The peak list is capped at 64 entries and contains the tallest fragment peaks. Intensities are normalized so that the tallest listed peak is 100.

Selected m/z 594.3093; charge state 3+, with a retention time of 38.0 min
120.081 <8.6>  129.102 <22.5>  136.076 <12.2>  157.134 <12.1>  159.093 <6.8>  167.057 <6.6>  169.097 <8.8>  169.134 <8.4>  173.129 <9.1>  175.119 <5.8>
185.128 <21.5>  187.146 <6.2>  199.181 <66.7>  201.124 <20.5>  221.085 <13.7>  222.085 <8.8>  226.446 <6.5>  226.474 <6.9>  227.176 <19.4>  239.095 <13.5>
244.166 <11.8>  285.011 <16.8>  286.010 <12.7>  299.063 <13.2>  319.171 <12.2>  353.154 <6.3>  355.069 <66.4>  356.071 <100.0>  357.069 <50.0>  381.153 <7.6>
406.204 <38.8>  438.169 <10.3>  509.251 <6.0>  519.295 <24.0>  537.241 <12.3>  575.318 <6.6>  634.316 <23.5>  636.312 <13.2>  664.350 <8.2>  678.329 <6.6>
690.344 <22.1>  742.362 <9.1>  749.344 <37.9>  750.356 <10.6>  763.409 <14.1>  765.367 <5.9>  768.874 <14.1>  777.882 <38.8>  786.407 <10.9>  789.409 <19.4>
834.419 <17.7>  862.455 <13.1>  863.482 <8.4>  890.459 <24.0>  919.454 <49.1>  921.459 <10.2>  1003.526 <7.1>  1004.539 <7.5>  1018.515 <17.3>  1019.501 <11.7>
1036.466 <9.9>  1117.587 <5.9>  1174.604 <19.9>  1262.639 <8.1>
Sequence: LLADGHGVVGLDDLSSGR
How sure: almost certain
Next best: none found
Error: -3.1 ppm | Bond coverage: 13 of 17 | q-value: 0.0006 | Neutral mass: 1779.906 Da
Marked peaks:
199.181 a2
919.454 y9
406.204 y4
777.882 y16^2
749.344 y7
519.295 y5
634.316 y6
1174.604 y12
227.176 b2
834.419 y17^2
1018.515 y10
763.409 b8
768.874 y16-H2O^2
319.171 y3
742.362 y15^2
664.350 b7
1262.639 b13
381.153 int ADGH
1117.587 y11
175.119 y1

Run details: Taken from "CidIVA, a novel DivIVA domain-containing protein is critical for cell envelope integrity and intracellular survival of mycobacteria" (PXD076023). The sample: organism: Mycobacterium smegmatis; material: cell lysate immunoprecipitate; treatment: anti-FLAG pull-down; time: 12 h growth. The digestion used trypsin. Precursors were fragmented using HCD; instrument: orbitrap.